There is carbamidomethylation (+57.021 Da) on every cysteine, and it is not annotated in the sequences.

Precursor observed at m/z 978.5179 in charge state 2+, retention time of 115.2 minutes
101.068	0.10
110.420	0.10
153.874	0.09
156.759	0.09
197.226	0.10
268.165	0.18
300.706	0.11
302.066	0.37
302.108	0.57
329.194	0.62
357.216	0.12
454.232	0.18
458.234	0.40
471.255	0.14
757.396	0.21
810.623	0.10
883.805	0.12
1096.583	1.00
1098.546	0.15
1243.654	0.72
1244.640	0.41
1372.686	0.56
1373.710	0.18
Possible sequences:
- ITAANLEFPEIWIEPGR | 99%
Molecular formula: C91H138N22O26 | Monoisotopic mass: 1955.0153 Da | Share of listed intensity explained: 62% | Cleavages seen: 8 of 16 | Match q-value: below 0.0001 | From protein: Diaminopimelate decarboxylase (lysA, A0A3Q8CTR0) | Position in protein: 278-294 | Organism: Liquorilactobacillus hordei | Neutral mass: 1955.021 Da
Fragment annotation:
329.194: y3
458.234: y4
757.396: y6
1096.583: y9
1243.654: y10
1372.686: y11
357.216: b4
471.255: b5
268.165: b3-H2O
454.232: b5-NH3

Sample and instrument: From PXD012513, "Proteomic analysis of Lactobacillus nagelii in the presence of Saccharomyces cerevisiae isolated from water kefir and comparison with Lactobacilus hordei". Sample conditions: organism: Liquorilactobacillus hordei; strain: TMW 1.1822; material: whole culture cells; treatment: none (single culture); time: 10 hour; medium: water kefir medium. Enzyme used for proteolysis: trypsin. Instrument and fragmentation method: Q Exactive HF, HCD.